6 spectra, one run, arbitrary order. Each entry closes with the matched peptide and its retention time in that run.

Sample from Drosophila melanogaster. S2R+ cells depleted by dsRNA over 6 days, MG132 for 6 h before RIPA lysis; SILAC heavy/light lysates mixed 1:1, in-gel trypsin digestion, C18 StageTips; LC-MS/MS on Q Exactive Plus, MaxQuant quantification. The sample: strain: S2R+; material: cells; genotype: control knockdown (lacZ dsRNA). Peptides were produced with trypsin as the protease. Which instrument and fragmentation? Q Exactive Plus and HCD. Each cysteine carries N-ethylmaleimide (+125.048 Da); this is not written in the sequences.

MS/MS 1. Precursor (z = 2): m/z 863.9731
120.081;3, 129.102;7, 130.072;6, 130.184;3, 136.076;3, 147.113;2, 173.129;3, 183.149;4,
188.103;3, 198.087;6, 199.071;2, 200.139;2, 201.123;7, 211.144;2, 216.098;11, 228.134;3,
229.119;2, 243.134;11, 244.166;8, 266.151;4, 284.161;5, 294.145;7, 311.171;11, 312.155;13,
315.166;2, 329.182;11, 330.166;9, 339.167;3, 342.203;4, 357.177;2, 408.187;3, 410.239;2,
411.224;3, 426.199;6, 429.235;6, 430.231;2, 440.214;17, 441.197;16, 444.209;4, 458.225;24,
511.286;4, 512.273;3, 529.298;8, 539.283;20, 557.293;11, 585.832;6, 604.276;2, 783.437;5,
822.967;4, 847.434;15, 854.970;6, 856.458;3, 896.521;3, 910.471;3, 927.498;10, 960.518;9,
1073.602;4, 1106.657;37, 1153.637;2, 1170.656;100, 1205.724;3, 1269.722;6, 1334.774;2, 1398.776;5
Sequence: QSIEVPIIGNTM[+15.9949]LAPK
Probability correct: 0.99
Assigned peaks: 1170.66 y11 | 1106.66 y11-CH4SO | 458.23 b4 | 539.28 b5-H2O | 440.21 b4-H2O | 441.20 b4-NH3 | 847.43 y8 | 312.16 b3-NH3 | 311.17 b3-H2O | 216.10 b2 | 557.29 b5 | 329.18 b3 | 243.13 int. IE | 330.17 int. SIE | 960.52 y9 | 244.17 y2 | 529.30 a5 | 129.10 y1-H2O | 201.12 int. SI | 585.83 y11²⁺ | 198.09 b2-H2O | 854.97 parent-H2O²⁺ | 1269.72 y12 | 429.24 int. SIEV | 783.44 y8-CH4SO | 1398.78 y13 | 183.15 int. PI-CO | 342.20 int. IEV | 1073.60 y10 | 1205.72 y12-CH4SO | 188.10 a2 | 173.13 int. SI-CO | 896.52 y9-CH4SO | 1334.77 y13-CH4SO | 147.11 y1 | 430.23 a4 | 1153.64 y11-NH3 | 229.12 int. EV | 199.07 b2-NH3 | 211.14 int. PI
RT: 174.4 min

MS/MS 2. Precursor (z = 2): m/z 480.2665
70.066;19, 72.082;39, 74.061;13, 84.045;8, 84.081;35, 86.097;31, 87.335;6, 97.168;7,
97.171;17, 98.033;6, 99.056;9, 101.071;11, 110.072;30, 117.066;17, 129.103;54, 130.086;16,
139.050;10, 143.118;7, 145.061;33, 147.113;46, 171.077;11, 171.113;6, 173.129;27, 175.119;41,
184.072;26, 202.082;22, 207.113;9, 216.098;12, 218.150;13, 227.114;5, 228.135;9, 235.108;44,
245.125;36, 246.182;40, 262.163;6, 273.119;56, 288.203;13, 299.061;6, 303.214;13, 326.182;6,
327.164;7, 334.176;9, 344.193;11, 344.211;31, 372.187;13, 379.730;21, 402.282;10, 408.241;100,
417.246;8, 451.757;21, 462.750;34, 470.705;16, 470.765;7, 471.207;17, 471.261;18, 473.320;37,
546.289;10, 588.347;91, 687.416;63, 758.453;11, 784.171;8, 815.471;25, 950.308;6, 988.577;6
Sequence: GSGAVDAVKR
Probability correct: 0.99
Assigned peaks: 408.24 y8²⁺ | 588.35 y5 | 687.42 y6 | 273.12 b4 | 175.12 y1 | 72.08 imm(V) | 473.32 y4 | 245.13 a4 | 84.08 imm(K-NH3) | 145.06 b2 | 344.21 y6²⁺ | 184.07 b3-H2O | 815.47 y8 | 202.08 b3 | 451.76 y9²⁺ | 379.73 y7²⁺ | 471.26 parent-H2O²⁺ | 117.07 a2 | 372.19 b5 | 303.21 y2 | 216.10 int. SGA | 758.45 y7 | 344.19 a5 | 402.28 y3 | 228.14 int. GAV | 143.12 int. AV-CO | 171.11 int. AV
RT: 20.8 min

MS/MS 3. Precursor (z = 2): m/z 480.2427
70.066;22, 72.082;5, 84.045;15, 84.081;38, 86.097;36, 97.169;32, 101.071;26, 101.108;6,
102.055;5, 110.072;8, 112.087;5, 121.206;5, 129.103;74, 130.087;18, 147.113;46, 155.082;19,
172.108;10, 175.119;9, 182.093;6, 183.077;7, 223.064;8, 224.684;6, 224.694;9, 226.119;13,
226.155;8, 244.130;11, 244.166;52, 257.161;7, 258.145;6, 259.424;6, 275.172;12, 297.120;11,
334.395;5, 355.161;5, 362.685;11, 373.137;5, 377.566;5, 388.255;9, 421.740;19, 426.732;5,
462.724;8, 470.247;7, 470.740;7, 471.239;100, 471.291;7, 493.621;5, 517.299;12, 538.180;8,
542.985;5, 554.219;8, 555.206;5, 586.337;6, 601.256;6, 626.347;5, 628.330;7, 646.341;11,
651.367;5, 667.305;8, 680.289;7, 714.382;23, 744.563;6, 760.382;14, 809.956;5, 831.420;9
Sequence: QANEELQK
Probability correct: 0.99
Assigned peaks: 471.24 parent-H2O²⁺ | 129.10 y1-H2O | 147.11 y1 | 84.08 imm(K-NH3) | 86.10 imm(L/I) | 101.07 a1 | 130.09 y1-NH3 | 84.05 imm(E-H2O) | 760.38 y6 | 275.17 y2 | 517.30 y4 | 646.34 y5 | 297.12 b3-NH3 | 172.11 a2 | 388.26 y3 | 831.42 y7 | 554.22 b5-H2O | 667.31 b6-H2O | 628.33 y5-H2O | 183.08 b2-NH3 | 257.16 y2-H2O | 101.11 imm(K) | 258.15 y2-NH3 | 182.09 b2-H2O | 102.06 imm(E) | 373.14 int. NEE | 555.21 b5-NH3
RT: 18.8 min

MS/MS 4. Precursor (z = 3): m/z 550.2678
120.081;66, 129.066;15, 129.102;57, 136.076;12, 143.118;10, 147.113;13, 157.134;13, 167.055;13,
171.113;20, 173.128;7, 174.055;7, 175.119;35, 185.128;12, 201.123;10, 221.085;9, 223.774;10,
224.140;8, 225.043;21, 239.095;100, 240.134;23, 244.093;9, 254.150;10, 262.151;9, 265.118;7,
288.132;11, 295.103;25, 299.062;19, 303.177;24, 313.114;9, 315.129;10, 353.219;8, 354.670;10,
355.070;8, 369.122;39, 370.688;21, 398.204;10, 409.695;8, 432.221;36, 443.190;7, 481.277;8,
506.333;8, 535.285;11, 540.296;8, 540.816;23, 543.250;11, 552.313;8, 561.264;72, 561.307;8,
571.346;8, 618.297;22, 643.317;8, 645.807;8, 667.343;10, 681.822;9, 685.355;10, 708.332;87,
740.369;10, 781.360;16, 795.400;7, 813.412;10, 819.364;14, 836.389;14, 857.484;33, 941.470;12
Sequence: EKLQADQQFEEQR
Probability correct: 0.99
Assigned peaks: 708.33 y5 | 561.26 y4 | 120.08 imm(F) | 432.22 y3 | 175.12 y1 | 303.18 y2 | 240.13 b2-H2O | 836.39 y6 | 819.36 y6-NH3 | 941.47 b8 | 543.25 y4-H2O | 685.36 b6 | 813.41 b7 | 315.13 int. QAD | 354.67 y5²⁺ | 398.20 b7-H2O²⁺ | 667.34 b6-H2O | 244.09 int. DQ | 353.22 b3-H2O | 409.70 y6-H2O²⁺ | 481.28 b4-H2O | 552.31 b5-H2O | 443.19 int. QADQ | 795.40 b7-H2O
RT: 62.2 min

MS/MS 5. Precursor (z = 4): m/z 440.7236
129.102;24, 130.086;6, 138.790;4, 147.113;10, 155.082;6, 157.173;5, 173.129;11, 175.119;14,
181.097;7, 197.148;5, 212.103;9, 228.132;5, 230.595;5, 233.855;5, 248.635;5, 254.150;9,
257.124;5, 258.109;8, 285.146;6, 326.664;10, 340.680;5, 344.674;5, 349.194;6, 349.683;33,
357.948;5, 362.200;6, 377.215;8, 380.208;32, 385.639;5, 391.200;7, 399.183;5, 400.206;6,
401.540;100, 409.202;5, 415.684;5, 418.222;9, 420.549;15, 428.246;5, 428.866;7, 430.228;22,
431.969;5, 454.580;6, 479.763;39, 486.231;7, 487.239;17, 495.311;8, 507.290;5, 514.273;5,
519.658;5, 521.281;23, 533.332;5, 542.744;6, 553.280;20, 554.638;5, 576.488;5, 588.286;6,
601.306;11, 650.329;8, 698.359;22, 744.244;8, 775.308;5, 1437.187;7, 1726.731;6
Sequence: HKYGTTVSSTPSHTTR
Probability correct: 0.99
Assigned peaks: 349.68 y6²⁺ | 698.36 y6 | 487.24 y9²⁺ | 175.12 y1 | 601.31 y5 | 377.22 y3 | 391.20 y7-H2O²⁺ | 285.15 b5-H2O²⁺ | 400.21 y7²⁺ | 344.67 b6²⁺ | 248.64 y4-H2O²⁺ | 514.27 y4 | 340.68 y6-H2O²⁺
RT: 21.1 min

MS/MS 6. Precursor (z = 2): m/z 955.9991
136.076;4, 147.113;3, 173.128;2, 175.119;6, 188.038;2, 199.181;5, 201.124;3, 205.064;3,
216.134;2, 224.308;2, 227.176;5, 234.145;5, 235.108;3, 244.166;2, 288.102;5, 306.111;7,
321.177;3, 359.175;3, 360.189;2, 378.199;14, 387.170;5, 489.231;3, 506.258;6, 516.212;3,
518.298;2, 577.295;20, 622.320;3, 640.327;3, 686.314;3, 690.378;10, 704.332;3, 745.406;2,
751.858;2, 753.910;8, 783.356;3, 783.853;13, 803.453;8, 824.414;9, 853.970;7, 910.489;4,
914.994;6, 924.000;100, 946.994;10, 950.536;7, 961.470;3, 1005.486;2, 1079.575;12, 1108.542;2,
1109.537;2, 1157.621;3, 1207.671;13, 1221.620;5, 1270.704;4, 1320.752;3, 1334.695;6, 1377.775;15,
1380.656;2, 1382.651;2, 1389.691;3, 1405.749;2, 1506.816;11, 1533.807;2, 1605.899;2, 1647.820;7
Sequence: GM[+15.9949]TVEGLKEFIIAQGSSK
Probability correct: 0.99
Assigned peaks: 924.00 parent-CH4SO²⁺ | 577.30 y6 | 1377.78 y13 | 378.20 y4 | 1207.67 y11 | 1079.58 y10 | 1506.82 y14 | 690.38 y7 | 946.99 parent-H2O²⁺ | 753.91 y14²⁺ | 306.11 b3 | 853.97 y16²⁺ | 950.54 y9 | 1334.70 b12 | 506.26 y5 | 227.18 int. II | 1221.62 b11 | 199.18 int. II-CO | 387.17 b4-H2O | 288.10 b3-H2O | 234.15 y2 | 1270.70 b12-CH4SO | 1320.75 y12 | 704.33 b7 | 321.18 y3 | 1157.62 b11-CH4SO | 201.12 int. TV | 205.06 b2 | 147.11 y1 | 516.21 b5-H2O | 961.47 b9 | 686.31 b7-H2O | 640.33 b7-CH4SO | 489.23 y5-NH3 | 216.13 y2-H2O | 1405.75 b13 | 360.19 y4-H2O | 745.41 y14-NH3²⁺ | 173.13 int. TV-CO | 518.30 int. LKEF | 1109.54 b10 M+1 | 1605.90 y15 | 1108.54 b10 | 1533.81 b14
RT: 153.9 min